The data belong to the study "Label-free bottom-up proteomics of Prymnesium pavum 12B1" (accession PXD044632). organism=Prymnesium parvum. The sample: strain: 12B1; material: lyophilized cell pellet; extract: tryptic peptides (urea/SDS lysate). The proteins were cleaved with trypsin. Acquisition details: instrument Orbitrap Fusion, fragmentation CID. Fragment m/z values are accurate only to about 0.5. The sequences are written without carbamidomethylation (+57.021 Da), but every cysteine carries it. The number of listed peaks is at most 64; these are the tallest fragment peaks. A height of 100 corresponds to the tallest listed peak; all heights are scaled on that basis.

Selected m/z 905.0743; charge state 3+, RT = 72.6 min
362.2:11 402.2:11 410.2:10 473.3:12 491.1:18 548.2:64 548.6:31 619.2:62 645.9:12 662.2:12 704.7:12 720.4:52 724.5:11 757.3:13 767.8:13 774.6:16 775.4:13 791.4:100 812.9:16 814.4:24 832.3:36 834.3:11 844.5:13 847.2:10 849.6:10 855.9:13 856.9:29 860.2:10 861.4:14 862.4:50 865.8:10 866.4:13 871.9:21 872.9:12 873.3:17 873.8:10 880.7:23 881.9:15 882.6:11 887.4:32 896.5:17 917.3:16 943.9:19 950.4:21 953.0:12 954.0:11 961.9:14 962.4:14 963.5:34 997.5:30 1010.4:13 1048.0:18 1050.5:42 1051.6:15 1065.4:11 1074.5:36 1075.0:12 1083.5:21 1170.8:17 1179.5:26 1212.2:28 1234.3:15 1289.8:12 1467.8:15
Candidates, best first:
1. KEDSPAWYQETAQESTAATAGAEGSK: secure
Molecular formula: C114H173N31O46 | Monoisotopic mass: 2712.2151 Da | Mass error: -5.2 ppm | Explained intensity: 55% | Backbone bonds with an ion: 11 of 25 | Protein match: Uncharacterized protein (AB1Y20_017590, A0AB34JPG0) | Residues: 107-132 | Specificity: one end was not made by the enzyme | Stretches of unproven order: K1-W7, Y8-Q13, A22-E23, G24-K26
Fragment matches: y5 (491.1), y6 (548.2), y7 (619.2), y8 (720.4), y9 (791.4), y10 (862.4), y11 (963.5), y12 (1050.5), y13 (1179.5), y19++ (950.4), b7 (814.4), b13++ (767.8), b14++ (832.3), b17++ (961.9), b18++ (997.5), b19++ (1048.0), b20++ (1083.5), b23++ (1212.2), y4-H2O (402.2), y5-H2O (473.3), b17-H2O++ (953.0), b20-H2O++ (1074.5), y12 isotope (1051.6)